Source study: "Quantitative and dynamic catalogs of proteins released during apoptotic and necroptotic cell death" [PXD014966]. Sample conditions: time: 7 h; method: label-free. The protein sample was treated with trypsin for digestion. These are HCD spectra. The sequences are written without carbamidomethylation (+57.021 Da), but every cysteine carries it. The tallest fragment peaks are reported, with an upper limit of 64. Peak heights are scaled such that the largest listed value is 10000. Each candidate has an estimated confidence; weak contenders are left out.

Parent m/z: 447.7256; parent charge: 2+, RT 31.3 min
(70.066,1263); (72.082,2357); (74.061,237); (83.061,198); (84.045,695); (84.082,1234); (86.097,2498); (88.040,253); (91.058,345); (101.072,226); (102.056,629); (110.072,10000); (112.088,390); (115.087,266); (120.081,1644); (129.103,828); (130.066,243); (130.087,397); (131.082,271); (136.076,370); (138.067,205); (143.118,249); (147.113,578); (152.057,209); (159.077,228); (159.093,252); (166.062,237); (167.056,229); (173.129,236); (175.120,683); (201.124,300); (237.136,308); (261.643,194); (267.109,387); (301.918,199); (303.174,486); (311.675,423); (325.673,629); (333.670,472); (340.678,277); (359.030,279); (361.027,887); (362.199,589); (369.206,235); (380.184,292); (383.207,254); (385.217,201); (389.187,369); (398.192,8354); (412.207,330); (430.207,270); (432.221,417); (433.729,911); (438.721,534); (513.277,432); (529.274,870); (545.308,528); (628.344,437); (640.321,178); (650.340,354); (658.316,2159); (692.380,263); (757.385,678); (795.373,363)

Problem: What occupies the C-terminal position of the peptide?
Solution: K, that is, lysine.

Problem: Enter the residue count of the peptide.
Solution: Number of residues: 8.

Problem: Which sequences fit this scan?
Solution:
  HEVTHSGK | 85%
  HEHKSEK | 10%
More than one peptide fits the precursor and some of the fragments.

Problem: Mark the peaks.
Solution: 72.082 (V immonium) | 74.061 (T immonium) | 84.045 (E-H2O immonium) | 84.082 (K-NH3 immonium) | 102.056 (E immonium) | 110.072 (H immonium) | 129.103 (y1-H2O) | 130.087 (y1-NH3) | 147.113 (y1) | 267.109 (b2) | 438.721 (parent-H2O++) | 529.274 (y5) | 628.344 (y6) | 757.385 (y7)

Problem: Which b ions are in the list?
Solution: b2.

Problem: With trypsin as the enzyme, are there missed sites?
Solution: None were missed.